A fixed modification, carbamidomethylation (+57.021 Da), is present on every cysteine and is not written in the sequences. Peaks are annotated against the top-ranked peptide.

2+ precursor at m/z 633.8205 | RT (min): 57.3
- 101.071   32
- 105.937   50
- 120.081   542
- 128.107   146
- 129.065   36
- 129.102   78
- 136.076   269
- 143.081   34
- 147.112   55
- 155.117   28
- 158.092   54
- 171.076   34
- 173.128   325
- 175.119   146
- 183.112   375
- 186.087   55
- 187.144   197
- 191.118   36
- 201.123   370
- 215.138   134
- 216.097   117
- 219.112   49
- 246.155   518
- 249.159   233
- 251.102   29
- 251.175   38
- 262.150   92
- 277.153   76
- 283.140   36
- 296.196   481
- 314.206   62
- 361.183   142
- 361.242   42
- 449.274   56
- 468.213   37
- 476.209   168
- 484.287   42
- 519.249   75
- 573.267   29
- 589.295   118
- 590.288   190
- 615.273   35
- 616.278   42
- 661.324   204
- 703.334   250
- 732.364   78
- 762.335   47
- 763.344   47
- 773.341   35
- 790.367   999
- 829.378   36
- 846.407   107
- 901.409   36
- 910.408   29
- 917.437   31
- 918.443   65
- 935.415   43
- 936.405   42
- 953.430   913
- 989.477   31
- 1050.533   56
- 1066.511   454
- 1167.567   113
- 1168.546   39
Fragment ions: 136.076 [Imm-Y], 158.092 [y1-NH3], 173.128 [a2], 175.119 [y1], 183.112 [b2-H2O], 187.144 [internal TL-CO], 201.123 [b2], 215.138 [internal TL], 246.155 [y2], 249.159 [internal LY-CO], 251.102 [internal YS], 277.153 [internal LY], 296.196 [b3-H2O], 314.206 [b3], 361.183 [y3], 468.213 [y8-H2O^2], 476.209 [y4], 589.295 [y5], 661.324 [b6-NH3], 703.334 [y6], 773.341 [y7-NH3], 790.367 [y7], 935.415 [y8-H2O], 936.405 [y8-NH3], 953.430 [y8], 1066.511 [y9], 1167.567 [y10]
Proposed peptide: VTLYSNIDDAR [0.99]
Modifications: none | Chemical formula: C54H87N15O20 | Theoretical neutral mass: 1265.6252 Da | Source protein: peptidylprolyl isomerase (AXG93_2960s1260, A0A176W7B4) | Protein positions: 86-96 | Taxon: Marchantia polymorpha | Observed mass: 1265.626 Da
Looks chimeric with: GNKDEAFFAANAAAQESR (3+), giving 262.150 [y2], 519.249 [y4], 590.288 [y5], 615.273 [b6], 732.364 [y7], 762.335 [b7], 846.407 [y8], 917.437 [y9]

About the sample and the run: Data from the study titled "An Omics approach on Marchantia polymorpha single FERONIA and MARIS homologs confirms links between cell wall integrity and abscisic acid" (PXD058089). The sample was obtained from Marchantia polymorpha. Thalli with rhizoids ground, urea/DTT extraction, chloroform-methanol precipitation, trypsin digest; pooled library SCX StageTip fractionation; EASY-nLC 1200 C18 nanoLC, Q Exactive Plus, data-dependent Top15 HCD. Sample details: run type: fraction series; material: thallus with rhizoids; pooled conditions: Tak-1, Tak-2, Mpfer-1, Mpmri-1; extract: strong cation exchange fractionation; fraction: SCX fraction 6. Proteolysis was carried out with trypsin. Spectra from Q Exactive Plus, fragmentation method HCD.